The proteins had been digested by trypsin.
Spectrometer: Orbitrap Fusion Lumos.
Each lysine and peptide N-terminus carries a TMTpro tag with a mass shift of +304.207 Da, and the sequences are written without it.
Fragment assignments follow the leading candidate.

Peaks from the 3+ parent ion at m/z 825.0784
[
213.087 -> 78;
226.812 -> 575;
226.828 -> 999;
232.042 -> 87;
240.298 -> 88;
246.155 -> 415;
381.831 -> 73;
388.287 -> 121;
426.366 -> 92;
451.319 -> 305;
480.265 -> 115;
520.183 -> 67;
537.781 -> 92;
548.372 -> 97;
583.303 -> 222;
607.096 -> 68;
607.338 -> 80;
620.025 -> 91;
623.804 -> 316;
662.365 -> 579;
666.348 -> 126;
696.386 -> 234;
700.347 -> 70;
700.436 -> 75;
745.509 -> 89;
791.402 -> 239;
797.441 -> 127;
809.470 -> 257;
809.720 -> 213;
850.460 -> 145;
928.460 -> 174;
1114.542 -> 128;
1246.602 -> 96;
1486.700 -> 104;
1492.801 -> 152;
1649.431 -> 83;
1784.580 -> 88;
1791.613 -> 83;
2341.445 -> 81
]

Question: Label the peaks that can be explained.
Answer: 246.155 is y2, 623.804 is b9^2, 791.402 is y7, 696.386 is b3, 583.303 is b2, 928.460 is y8, 850.460 is b5, 1114.542 is y9, 1486.700 is y13, 1246.602 is b9, 537.781 is b7^2

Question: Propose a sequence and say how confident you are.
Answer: YDLPGHSGDIWHGYLPDAR - 99%

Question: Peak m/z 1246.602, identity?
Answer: The ion at m/z 1246.602 is b9, corresponding to the first 9 residues (YDLPGHSGD), charge 1+.

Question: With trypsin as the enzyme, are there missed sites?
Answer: The peptide contains none.